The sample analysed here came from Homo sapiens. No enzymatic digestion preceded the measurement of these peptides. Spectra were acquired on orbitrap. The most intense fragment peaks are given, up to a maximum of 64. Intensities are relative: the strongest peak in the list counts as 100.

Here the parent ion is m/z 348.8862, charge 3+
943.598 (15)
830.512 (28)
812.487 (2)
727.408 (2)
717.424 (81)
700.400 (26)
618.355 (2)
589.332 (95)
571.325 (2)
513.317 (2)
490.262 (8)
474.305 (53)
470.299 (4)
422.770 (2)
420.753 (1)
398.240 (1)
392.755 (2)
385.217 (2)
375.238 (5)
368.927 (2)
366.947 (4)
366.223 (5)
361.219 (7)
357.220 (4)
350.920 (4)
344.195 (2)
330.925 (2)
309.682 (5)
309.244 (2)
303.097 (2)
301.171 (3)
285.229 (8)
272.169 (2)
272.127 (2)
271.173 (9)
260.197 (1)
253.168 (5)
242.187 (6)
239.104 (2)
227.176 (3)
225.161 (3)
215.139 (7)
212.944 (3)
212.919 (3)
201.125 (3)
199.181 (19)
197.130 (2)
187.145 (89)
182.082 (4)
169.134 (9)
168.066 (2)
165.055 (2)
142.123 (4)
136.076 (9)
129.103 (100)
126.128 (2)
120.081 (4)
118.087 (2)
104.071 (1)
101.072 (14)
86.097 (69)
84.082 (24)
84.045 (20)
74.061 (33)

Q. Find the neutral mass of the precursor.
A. 1043.637 Da, the result of (m/z minus 1.00728) times 3.

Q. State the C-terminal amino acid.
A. Valine, written V.

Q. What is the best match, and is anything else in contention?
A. TLLKDIRSV
Probability correct: 99%
Close rivals: none in contention

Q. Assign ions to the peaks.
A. a1 74.061; Imm-K-NH3 84.082; Imm-L/I 86.097; y1 118.087; a2 187.145; b2-H2O 197.130; internal-LL-CO 199.181; b2 215.139; internal-LL 227.176; internal-LK 242.187; y3-NH3 344.195; y3 361.219; internal-DIR 385.217; internal-LLKD 470.299; y4 474.305; internal-KDIR 513.317; y5-H2O 571.325; y5 589.332; y6-NH3 700.400; y6 717.424; y7 830.512; y8 943.598

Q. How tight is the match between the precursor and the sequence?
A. Expected m/z 348.8852; deviation +2.7 ppm.

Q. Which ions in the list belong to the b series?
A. b2.

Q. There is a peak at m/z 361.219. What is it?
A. The annotation at m/z 361.219 is y3, which stands for the last 3 residues (RSV), charge 1+.